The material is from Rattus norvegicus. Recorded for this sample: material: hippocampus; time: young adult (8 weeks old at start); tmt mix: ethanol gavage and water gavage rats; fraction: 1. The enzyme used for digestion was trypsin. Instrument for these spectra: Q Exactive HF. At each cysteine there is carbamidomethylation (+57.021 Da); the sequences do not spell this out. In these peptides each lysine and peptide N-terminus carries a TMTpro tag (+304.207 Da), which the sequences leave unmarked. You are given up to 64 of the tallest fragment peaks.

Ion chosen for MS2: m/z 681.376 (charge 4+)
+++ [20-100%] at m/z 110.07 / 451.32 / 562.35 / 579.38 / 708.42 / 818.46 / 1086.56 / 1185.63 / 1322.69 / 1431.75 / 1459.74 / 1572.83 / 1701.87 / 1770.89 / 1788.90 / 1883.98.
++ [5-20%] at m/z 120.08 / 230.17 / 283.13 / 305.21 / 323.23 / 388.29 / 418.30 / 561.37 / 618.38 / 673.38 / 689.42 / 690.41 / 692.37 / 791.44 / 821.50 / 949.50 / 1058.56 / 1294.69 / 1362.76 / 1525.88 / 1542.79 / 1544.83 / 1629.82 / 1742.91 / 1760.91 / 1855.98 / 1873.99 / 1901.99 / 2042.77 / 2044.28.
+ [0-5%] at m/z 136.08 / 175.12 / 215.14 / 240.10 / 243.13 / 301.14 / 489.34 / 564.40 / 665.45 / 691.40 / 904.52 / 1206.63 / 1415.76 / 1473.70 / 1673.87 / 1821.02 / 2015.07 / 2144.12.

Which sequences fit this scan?
1. LAEAEMHVHHLESLLEQK (almost certain)

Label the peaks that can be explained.
y1: 451.32
y2: 579.38
y3: 708.42
y4: 821.50
b1: 418.30
b2: 489.34
b3: 618.38
b4: 689.42
b5: 818.46
b6: 949.50
b7: 1086.56
b8: 1185.63
b9: 1322.69
b10: 1459.74
b11: 1572.83
b12: 1701.87
b13: 1788.90
b14: 1901.99
b15: 2015.07
b16: 2144.12
y2-H2O: 561.37
y2-NH3: 562.35
y3-H2O: 690.41
b13-H2O: 1770.89
b14-H2O: 1883.98
a7: 1058.56
a9: 1294.69
a10: 1431.75
a11: 1544.83
a12: 1673.87
a13: 1760.91
a14: 1873.99
internal-LE-CO: 215.14
internal-LE: 243.13
imm(H): 110.07
cleaved tag: 305.21

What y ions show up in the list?
y1, y2, y3 and y4.

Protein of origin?
ELKS/Rab6-interacting/CAST family member 1 (Erc1, Q811U3), residues 336 to 353.

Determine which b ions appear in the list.
b1, b2, b3, b4, b5, b6, b7, b8, b9, b10, b11, b12, b13, b14, b15 and b16.